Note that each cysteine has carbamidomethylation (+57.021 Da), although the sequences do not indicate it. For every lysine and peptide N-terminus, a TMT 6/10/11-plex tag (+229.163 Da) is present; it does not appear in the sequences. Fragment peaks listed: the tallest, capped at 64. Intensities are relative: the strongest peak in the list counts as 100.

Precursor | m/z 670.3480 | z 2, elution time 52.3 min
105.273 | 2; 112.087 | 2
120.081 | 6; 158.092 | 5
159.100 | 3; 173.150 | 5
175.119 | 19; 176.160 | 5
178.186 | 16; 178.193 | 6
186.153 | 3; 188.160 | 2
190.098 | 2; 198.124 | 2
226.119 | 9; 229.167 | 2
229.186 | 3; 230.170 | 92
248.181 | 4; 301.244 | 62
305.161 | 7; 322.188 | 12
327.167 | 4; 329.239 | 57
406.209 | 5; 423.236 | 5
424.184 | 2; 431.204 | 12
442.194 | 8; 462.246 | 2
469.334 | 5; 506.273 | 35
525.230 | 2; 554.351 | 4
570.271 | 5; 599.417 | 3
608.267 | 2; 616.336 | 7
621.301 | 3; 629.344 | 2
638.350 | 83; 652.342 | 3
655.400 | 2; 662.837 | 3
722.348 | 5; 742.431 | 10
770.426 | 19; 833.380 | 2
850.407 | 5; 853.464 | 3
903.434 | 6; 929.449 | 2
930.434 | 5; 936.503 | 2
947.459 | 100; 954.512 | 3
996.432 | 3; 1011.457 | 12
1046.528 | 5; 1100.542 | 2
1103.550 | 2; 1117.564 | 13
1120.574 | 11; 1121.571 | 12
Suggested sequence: VPQTDM[Oxidation]TFR - high
Theoretical neutral mass: 1338.6805 Da; Matched intensity: 77%; Cleavages seen: 7 of 8; Source protein: Apolipoprotein B-100 (APOB, P04114); Residues: 1216-1224; Protein's organism: Homo sapiens; Stretches of unproven order: P2-Q3
Marked peaks:
112.087  immonium R-NH3
120.081  immonium F
158.092  y1-NH3
175.119  y1
230.170  intact tag
301.244  a1
305.161  y2-NH3
322.188  y2
327.167  int PQT
329.239  b1
406.209  y3-NH3
423.236  y3
442.194  int PQTD
506.273  y4-CH4SO
554.351  b3
570.271  y4
621.301  y5-CH4SO
638.350  parent-CH4SO++
655.400  b4
722.348  y6-CH4SO
742.431  a5
770.426  b5
850.407  y7-CH4SO
853.464  b6-CH4SO
947.459  y8-CH4SO
954.512  b7-CH4SO
1011.457  y8

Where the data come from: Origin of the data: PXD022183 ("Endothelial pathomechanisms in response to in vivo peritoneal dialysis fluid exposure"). Derived from Homo sapiens. Digestion: trypsin. Fragmentation: HCD; instrument: Q Exactive.